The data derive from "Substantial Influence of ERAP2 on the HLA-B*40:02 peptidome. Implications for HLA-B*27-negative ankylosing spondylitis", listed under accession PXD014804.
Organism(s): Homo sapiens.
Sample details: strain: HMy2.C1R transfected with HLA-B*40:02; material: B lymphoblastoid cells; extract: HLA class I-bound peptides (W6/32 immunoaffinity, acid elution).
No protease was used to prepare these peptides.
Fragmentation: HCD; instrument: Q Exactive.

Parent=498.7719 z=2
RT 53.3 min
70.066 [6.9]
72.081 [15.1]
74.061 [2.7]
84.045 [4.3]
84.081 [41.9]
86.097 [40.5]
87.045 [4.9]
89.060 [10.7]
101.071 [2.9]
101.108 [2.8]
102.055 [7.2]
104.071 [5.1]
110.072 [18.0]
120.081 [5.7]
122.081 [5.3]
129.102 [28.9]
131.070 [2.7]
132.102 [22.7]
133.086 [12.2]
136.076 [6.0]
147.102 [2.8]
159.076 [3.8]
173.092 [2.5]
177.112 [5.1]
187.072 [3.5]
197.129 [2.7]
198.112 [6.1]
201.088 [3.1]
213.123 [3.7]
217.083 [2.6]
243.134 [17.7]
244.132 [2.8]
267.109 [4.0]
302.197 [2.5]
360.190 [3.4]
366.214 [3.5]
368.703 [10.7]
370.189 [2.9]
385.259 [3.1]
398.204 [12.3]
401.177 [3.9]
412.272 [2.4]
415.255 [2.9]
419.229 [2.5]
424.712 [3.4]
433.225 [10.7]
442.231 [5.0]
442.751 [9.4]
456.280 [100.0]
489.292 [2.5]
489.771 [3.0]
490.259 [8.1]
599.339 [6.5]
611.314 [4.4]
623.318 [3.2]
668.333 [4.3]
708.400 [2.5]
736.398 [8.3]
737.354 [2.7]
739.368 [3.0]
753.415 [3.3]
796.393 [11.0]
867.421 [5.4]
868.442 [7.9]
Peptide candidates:
1. KDELIHEL | very strong
Mass error: +0.5 ppm | Cleavages seen: 5 of 7 | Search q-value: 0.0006 | Protein's organism: Homo sapiens | Measured neutral mass: 995.529 Da
Identified fragments: 84.045 (immonium E-H2O) | 84.081 (immonium K-NH3) | 86.097 (immonium L/I) | 101.108 (a1) | 102.055 (immonium E) | 110.072 (immonium H) | 132.102 (y1) | 243.134 (y2-H2O) | 244.132 (b2) | 360.190 (b6-NH3(2+)) | 368.703 (b6(2+)) | 398.204 (y3) | 424.712 (b7-NH3(2+)) | 433.225 (b7(2+)) | 489.771 (p-H2O(2+)) | 490.259 (p-NH3(2+)) | 599.339 (b5) | 708.400 (a6) | 736.398 (b6) | 753.415 (y6) | 868.442 (y7)